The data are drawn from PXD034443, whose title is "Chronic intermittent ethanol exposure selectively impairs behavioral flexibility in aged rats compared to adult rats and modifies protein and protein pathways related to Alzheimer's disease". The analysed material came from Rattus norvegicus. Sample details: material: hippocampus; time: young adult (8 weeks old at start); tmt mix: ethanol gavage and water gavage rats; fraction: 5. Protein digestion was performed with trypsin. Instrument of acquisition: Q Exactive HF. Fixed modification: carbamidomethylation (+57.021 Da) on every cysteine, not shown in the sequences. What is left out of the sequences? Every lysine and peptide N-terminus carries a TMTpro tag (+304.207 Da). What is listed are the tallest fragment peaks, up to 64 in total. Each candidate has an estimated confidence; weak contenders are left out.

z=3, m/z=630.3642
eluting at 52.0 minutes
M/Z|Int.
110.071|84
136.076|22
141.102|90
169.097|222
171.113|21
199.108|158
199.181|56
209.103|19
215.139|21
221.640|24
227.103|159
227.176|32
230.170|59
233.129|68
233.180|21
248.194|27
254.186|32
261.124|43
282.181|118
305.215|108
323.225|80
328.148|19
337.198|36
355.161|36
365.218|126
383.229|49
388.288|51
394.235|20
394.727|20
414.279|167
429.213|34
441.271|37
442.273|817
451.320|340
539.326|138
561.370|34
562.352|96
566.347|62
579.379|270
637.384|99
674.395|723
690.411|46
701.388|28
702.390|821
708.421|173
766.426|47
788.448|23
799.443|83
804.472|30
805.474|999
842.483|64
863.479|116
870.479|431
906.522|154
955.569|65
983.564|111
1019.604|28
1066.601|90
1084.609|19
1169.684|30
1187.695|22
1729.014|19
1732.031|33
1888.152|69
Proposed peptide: HPYPALTPEQK [0.99]
Modified residues: only the fixed ones; Monoisotopic mass: 1888.0704 Da; Precursor mass error: +0.2 ppm; Matched intensity: 87%; Order taken from the database: none
Ions assigned:
m/z 805.474: y4
m/z 702.390: b3
m/z 442.273: b1
m/z 674.395: a3
m/z 870.479: b5
m/z 451.320: y1
m/z 579.379: y2
m/z 169.097: internal-PA
m/z 708.421: y3
m/z 414.279: a1
m/z 227.103: internal-PE
m/z 199.108: internal-TP
m/z 906.522: y5
m/z 539.326: b2
m/z 282.181: internal-PAL
m/z 983.564: b6
m/z 305.215: tag ion
m/z 562.352: y2-NH3
m/z 141.102: internal-PA-CO
m/z 1066.601: b7-H2O
m/z 110.071: immonium H
m/z 799.443: b4
m/z 233.129: internal-PY-CO
m/z 955.569: a6
m/z 842.483: a5
m/z 383.229: internal-PALT
m/z 690.411: y3-H2O
m/z 261.124: internal-PY
m/z 355.161: internal-PEQ
m/z 561.370: y2-H2O
m/z 429.213: internal-PYPA
m/z 1169.684: y8-H2O
m/z 1019.604: y6
m/z 221.640: b1²⁺
m/z 788.448: y4-NH3
m/z 136.076: immonium Y
m/z 1187.695: y8
m/z 171.113: internal-TP-CO
m/z 215.139: internal-LT
m/z 394.235: y4-H2O²⁺
m/z 394.727: y4-NH3²⁺
m/z 328.148: internal-TPE
m/z 1084.609: b7